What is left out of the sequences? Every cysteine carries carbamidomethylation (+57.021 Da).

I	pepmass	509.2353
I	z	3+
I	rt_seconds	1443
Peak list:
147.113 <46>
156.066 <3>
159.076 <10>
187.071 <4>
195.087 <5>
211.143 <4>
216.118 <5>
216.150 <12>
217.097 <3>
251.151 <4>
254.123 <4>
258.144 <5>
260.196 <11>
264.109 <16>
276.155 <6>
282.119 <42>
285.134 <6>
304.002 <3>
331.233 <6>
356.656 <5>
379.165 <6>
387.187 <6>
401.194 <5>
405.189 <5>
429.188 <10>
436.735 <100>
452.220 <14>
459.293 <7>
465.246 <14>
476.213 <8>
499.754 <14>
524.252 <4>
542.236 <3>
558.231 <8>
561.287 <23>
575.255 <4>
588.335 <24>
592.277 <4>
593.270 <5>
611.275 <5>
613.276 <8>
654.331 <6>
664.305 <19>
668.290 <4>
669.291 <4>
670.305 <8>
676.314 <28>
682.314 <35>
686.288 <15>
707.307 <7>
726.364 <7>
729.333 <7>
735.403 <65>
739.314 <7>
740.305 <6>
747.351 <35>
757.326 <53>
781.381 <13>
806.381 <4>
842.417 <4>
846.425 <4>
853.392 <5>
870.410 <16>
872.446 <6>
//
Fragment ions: y1 at 147.113, a2 at 159.076, b2 at 187.071, b10-H2O^2+ at 558.231, y11^2+ at 670.305
What it could be:
* DADLHHVACNM(ox)VK [0.60]
* something else [0.40]
Neutral mass: 1524.684 Da

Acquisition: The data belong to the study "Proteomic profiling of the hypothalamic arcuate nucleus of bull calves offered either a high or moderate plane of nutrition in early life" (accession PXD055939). Taxon: Bos taurus. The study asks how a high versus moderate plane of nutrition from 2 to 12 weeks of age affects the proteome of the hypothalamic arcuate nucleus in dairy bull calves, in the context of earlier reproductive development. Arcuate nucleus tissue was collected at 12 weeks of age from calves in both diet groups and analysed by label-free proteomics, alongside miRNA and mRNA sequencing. The sample was digested using trypsin. MS/MS on Q Exactive HF, fragmentation by HCD.